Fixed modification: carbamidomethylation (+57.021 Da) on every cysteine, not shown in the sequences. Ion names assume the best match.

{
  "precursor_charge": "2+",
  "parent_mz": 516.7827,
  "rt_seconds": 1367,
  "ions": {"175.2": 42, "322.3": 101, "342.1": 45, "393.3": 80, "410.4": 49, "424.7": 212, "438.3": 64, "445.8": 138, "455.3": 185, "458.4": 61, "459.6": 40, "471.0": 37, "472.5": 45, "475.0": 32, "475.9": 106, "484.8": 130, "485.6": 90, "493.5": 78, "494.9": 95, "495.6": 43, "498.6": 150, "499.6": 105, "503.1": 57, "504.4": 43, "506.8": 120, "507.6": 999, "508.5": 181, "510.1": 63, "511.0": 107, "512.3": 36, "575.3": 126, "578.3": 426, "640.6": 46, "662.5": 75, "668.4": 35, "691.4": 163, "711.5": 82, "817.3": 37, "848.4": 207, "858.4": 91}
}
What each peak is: {"y1+": 175.2, "y2+": 322.3, "b4+": 342.1, "y3+": 393.3, "y7++": 410.4, "b5-NH3+": 438.3, "y8++": 445.8, "b5+": 455.3, "y4-NH3+": 504.4, "parent-H2O++": 507.6, "b6+": 512.3, "y5+": 578.3, "b7+": 640.6, "y6+": 691.4, "b8+": 711.5, "b9+": 858.4}
Likeliest peptide: AAAQIGQAFR
Certainty: 99%
Error: -0.4 ppm
Share of listed intensity explained: 54%
Bonds covered: 8 of 9
Observed mass: 1031.551 Da
Order taken from the database: none

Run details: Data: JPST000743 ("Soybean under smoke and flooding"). Sample details: organism: Glycine max. Enzyme: trypsin. Spectra were acquired on LTQ Orbitrap. Fragments were measured at unit resolution, so match them within 0.5 m/z.